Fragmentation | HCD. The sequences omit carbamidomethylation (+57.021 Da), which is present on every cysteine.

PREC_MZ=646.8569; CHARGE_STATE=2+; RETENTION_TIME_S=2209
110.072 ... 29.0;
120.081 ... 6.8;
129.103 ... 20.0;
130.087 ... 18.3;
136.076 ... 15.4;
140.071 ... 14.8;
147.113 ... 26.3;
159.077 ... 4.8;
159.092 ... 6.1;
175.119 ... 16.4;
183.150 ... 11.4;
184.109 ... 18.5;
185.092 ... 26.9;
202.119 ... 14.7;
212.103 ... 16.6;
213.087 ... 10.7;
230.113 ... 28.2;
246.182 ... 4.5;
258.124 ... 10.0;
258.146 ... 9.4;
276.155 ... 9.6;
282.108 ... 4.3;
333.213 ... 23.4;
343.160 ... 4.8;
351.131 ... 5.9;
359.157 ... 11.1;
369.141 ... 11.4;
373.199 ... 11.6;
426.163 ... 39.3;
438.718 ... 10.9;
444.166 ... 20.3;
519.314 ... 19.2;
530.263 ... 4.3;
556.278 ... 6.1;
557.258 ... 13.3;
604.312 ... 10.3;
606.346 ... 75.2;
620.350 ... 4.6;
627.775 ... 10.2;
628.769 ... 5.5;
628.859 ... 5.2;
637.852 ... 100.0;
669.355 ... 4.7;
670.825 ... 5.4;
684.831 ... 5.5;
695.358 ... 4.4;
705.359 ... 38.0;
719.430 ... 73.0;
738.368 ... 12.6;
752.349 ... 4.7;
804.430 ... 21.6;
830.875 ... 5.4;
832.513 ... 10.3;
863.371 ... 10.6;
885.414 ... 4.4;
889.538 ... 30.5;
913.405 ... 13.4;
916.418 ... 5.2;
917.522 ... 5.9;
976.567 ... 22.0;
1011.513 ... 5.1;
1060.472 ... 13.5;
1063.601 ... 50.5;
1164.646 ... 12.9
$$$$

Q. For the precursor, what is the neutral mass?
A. The expression (m/z − 1.00728) × 2 evaluates to 1291.699 Da.

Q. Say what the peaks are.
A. {"129.103": "y1-H2O", "130.087": "y1-NH3", "147.113": "y1", "202.119": "a2", "212.103": "b2-H2O", "213.087": "b2-NH3", "230.113": "b2", "246.182": "y2", "258.146": "int(SGL)", "333.213": "y3", "519.314": "y5", "556.278": "b6-H2O", "557.258": "b6-NH3", "606.346": "y6", "637.852": "p-H2O++", "669.355": "b7-H2O", "719.430": "y7", "832.513": "y8", "889.538": "y9", "976.567": "y10", "1063.601": "y11", "1164.646": "y12"}

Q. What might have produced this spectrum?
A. QTSSGLISSVSVK [almost certain]

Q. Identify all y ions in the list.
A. y1, y2, y3, y5, y6, y7, y8, y9, y10, y11 and y12.

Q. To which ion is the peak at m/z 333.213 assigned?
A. That's y3 at m/z 333.213, in other words the last 3 residues (SVK), charge 1+.

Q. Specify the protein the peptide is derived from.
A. P2X purinoceptor 1 (P2RX1, P51575), residues 56 to 68.

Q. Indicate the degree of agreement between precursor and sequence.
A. The mass error is +0.7 ppm, as the calculated m/z is 646.8564.